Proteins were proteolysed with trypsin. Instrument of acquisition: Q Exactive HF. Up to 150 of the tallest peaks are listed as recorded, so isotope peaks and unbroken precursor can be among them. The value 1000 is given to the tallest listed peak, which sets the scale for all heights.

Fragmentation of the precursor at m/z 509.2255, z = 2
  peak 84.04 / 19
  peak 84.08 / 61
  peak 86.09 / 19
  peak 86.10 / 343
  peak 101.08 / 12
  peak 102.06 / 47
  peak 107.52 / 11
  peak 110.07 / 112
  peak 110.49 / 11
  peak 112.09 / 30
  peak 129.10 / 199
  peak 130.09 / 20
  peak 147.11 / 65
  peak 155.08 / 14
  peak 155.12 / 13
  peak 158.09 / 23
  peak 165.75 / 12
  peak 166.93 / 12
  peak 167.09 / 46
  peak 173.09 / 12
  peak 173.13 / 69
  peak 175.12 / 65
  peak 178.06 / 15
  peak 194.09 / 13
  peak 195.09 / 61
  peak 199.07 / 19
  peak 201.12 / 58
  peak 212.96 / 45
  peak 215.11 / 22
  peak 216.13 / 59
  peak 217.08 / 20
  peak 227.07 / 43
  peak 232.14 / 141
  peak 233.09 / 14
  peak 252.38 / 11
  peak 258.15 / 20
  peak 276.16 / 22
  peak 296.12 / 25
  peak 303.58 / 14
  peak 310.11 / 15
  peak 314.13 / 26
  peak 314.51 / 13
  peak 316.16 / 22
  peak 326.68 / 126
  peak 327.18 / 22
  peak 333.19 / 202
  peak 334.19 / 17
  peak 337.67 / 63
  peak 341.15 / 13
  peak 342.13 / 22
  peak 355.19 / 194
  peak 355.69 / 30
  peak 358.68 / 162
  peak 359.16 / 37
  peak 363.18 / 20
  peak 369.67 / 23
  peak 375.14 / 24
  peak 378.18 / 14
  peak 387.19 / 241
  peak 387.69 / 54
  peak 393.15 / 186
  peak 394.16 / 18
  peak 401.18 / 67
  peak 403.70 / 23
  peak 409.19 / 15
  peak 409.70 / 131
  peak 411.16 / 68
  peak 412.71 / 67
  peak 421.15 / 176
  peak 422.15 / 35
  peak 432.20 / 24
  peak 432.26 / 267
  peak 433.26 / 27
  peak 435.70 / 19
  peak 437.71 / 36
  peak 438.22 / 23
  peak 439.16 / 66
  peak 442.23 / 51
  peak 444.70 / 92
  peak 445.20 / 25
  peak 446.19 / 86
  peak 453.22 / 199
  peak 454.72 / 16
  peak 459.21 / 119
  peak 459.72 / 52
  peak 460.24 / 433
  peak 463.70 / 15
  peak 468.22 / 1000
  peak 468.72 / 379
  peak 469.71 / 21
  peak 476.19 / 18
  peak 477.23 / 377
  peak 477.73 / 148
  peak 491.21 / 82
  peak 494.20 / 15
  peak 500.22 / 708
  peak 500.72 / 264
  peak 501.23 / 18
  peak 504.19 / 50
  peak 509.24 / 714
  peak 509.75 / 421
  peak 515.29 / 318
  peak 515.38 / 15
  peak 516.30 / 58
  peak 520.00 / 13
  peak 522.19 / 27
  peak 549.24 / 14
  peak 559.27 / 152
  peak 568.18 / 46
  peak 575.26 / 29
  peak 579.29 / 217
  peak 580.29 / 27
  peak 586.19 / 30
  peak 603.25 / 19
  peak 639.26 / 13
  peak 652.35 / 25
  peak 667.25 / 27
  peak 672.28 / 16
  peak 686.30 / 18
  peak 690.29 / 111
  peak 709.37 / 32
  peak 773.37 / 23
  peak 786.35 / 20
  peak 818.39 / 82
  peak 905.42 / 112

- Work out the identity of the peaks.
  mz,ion
84.04,immonium E-H2O
102.06,a(1)
110.07,immonium H
112.09,immonium R-NH3
158.09,y(1)-NH3
175.12,y(1)
215.11,y(2)-NH3
217.08,a(2)
227.07,b(2)-H2O
232.14,y(2)
258.15,internal VTG
316.16,y(3)-NH3
326.68,y(6)-CH4SO 2+
327.18,y(6)-CH4SO 2+ iso1
333.19,y(3)
334.19,y(3) iso1
342.13,internal GHM[Oxidation]
355.19,y(7)-CH4SO 2+
355.69,y(7)-CH4SO 2+ iso1
358.68,y(6) 2+
378.18,y(7)-H2O 2+
387.19,y(7) 2+
387.69,y(7) 2+ iso1
411.16,a(4)
412.71,y(8)-CH4SO 2+
421.15,b(4)-H2O
422.15,b(4)-H2O iso1
432.26,y(4)
433.26,y(4) iso1
435.70,y(8)-H2O 2+
439.16,b(4)
444.70,y(8) 2+
445.20,y(8) 2+ iso1
477.23,prec-CH4SO 2+
477.73,prec-CH4SO 2+ iso1
500.22,prec-H2O 2+
500.72,prec-H2O 2+ iso1
515.29,y(5)-CH4SO
516.30,y(5)-CH4SO iso1
522.19,b(5)-CH4SO
568.18,b(5)-H2O
579.29,y(5)
580.29,y(5) iso1
586.19,b(5)
652.35,y(6)-CH4SO
667.25,b(6)-H2O
709.37,y(7)-CH4SO
773.37,y(7)

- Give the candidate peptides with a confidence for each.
  EDGHM[Oxidation]VTGR
Conf.: 0.99
Not ruled out: nothing close
Apparently also in the isolation window: ISKDDPSEK/2 at m/z 509.76, with y(1) 147.11, b(2) 201.12, y(2) 276.16, y(4) 460.24, b(5) 559.27, y(5) 575.26, y(6) 690.29, y(7) 818.39, y(8) 905.42